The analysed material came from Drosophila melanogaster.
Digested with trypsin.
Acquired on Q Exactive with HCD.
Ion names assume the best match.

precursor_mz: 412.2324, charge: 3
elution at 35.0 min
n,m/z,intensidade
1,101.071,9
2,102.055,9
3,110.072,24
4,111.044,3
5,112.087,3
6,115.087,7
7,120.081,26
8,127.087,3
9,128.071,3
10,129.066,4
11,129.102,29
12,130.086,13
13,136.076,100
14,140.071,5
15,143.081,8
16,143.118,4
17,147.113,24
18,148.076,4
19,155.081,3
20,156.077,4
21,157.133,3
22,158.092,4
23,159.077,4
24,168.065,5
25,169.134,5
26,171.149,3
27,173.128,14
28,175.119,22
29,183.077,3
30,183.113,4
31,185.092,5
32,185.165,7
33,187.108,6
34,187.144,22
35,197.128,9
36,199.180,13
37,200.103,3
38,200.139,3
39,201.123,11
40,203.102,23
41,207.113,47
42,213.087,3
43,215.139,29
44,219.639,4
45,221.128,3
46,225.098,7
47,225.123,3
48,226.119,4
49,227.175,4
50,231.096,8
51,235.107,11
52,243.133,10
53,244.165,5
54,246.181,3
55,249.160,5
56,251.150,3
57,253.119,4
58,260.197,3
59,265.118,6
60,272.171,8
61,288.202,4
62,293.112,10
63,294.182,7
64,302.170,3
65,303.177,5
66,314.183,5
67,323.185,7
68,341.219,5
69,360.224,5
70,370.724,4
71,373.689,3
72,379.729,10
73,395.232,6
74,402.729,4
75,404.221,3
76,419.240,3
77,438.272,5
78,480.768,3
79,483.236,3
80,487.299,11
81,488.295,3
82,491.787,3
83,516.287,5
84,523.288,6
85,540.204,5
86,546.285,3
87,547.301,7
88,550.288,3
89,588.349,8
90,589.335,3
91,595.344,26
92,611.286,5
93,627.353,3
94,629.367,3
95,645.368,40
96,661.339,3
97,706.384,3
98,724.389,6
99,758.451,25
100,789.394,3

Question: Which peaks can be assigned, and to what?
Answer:
102.055 imm E
112.087 imm R-NH3
136.076 imm Y
158.092 y1-NH3
175.119 y1
207.113 a2
235.107 b2
272.171 y2
314.183 y6-H2O++
323.185 y6++
370.724 y7-H2O++
379.729 y7++
487.299 y4
491.787 y9-H2O++
588.349 y5
627.353 y6-H2O
645.368 y6
758.451 y7

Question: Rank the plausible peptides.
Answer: AYEILGTSKPR (confidence 0.99)

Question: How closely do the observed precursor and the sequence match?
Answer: Theoretical m/z 412.2312; mass error +2.9 ppm.